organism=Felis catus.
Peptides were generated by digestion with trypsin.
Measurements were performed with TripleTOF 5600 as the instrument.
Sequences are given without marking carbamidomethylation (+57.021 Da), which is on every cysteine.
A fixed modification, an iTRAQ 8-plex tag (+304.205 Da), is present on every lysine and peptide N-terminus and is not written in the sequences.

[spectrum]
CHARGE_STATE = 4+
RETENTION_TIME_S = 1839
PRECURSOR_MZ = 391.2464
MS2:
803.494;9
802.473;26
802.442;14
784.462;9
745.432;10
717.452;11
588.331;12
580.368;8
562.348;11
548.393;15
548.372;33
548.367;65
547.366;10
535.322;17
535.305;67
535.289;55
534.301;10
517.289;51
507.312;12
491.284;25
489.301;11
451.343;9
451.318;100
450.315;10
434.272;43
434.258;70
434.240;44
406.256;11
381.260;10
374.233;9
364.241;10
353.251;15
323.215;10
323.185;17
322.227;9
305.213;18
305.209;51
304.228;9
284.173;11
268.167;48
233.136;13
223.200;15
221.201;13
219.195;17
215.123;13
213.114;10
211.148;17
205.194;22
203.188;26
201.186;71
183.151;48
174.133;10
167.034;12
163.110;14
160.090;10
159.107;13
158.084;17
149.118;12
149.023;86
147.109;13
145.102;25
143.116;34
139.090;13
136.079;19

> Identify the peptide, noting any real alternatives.
1. ETPIGLVPK, secure, 99%

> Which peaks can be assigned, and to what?
451.318  y1
548.372  y2
434.258  b1
535.305  b2
745.432  b4
802.473  b5
517.289  b2-H2O
784.462  b5-H2O
406.256  a1
507.312  a2
717.452  a4
268.167  int PIG
305.213  whole tag

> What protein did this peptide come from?
phosphoenolpyruvate carboxykinase (GTP) (PCK2, A0ABI7ZXR9), residues 570 to 578.